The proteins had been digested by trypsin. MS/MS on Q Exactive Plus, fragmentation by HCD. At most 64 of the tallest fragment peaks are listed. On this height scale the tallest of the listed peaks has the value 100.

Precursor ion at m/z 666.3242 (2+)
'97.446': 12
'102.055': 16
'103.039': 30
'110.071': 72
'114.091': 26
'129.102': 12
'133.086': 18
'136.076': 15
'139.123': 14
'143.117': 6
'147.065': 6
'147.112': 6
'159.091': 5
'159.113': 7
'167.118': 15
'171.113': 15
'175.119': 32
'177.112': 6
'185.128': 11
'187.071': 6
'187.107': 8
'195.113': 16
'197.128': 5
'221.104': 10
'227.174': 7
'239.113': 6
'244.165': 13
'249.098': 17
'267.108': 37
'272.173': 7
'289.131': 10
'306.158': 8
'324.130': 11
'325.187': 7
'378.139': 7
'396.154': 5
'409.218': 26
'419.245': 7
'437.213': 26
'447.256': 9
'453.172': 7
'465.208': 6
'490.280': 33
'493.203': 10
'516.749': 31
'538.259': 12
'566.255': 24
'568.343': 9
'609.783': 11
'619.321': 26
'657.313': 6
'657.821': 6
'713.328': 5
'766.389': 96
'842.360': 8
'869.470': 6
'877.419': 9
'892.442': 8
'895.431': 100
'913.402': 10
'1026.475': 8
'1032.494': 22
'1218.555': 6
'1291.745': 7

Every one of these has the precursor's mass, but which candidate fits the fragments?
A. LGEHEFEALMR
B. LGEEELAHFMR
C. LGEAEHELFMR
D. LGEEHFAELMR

Option A.

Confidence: 99%
Annotation:
102.055	imm(E)
110.071	imm(H)
143.117	a2+
171.113	b2+
175.119	y1+
185.128	internal-AL
187.071	internal-GE
239.113	internal-EH-CO
249.098	internal-EH-H2O
267.108	internal-EH
289.131	y2-NH3+
306.158	y2+
324.130	internal-GEH
409.218	a4+
419.245	y3+
437.213	b4+
453.172	internal-GEHE
490.280	y4+
516.749	y8++
538.259	a5+
566.255	b5+
609.783	y10++
619.321	y5+
657.313	prec-H2O++
713.328	b6+
766.389	y6+
842.360	b7+
877.419	y7-H2O+
895.431	y7+
913.402	b8+
1026.475	b9+
1032.494	y8+
1218.555	y10+